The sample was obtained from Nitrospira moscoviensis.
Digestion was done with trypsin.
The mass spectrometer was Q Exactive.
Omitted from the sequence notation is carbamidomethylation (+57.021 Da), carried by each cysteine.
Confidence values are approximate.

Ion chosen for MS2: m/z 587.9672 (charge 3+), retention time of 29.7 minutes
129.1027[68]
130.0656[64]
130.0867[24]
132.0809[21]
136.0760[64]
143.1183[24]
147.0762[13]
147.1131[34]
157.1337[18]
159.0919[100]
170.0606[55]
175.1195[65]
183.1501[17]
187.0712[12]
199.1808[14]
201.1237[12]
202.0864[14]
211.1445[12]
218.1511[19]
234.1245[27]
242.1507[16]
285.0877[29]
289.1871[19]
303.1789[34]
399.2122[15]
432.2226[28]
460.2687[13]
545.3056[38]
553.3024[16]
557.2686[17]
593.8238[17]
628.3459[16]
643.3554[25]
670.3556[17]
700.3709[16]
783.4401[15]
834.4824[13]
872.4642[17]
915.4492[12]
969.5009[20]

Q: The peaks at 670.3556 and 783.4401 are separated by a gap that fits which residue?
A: The peaks are 113.0845 apart, matching leucine or isoleucine (L/I) with residue mass 113.0841.

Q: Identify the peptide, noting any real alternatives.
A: DGIDRLIADTM(ox)IEQR, secure

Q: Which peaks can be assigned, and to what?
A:
| m/z | ion |
|---|---|
| 175.1195 | y(1) |
| 545.3056 | y(4) |
| 303.1789 | y(2) |
| 432.2226 | y(3) |
| 969.5009 | b(9) |
| 670.3556 | b(6) |
| 557.2686 | b(5) |
| 628.3459 | y(5)-CH4SO |
| 783.4401 | b(7) |

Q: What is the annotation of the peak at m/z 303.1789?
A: Peak at m/z 303.1789, assigned y(2): the last 2 residues (QR), charge 1+.

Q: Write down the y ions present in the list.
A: y1, y2, y3 and y4.

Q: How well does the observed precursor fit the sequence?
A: The mass error is +4.0 ppm, as the calculated m/z is 587.9648.